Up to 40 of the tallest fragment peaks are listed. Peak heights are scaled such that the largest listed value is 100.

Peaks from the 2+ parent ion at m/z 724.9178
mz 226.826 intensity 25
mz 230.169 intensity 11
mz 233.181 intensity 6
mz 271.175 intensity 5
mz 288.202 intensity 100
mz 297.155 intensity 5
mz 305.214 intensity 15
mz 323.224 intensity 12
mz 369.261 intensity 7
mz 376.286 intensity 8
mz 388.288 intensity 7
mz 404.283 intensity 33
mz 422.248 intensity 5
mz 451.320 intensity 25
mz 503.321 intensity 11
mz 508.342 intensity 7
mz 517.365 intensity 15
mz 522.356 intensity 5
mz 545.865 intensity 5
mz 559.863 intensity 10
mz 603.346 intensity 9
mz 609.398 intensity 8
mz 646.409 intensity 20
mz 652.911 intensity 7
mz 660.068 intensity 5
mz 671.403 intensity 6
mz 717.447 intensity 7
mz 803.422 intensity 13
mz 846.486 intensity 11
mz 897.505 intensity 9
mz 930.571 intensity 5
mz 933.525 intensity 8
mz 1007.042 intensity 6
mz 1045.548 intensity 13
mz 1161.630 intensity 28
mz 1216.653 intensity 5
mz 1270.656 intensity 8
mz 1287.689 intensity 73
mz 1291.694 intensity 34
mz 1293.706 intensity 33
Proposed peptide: (tmtpro)-VIEAESLDLR (firm)
Modifications: a TMTpro tag on the N-terminus
Monoisotopic mass: 1447.8207 Da
Precursor error: +0.2 ppm
Backbone bonds with an ion: 7 of 9
Precursor neutral mass: 1447.821 Da
Residues whose order the peaks leave open: L7-D8, L9-R10
Ion assignments: y2-NH3 at 271.175, y2 at 288.202, cleaved tag at 305.214, a1 at 376.286, b1 at 404.283, b2 at 517.365, y5 at 603.346, b3 at 646.409, b4 at 717.447, y7 at 803.422, b5 at 846.486, b6 at 933.525, y9 at 1045.548, b8 at 1161.630

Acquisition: Cleaved with trypsin. The experiment used Orbitrap Fusion Lumos as its mass spectrometer.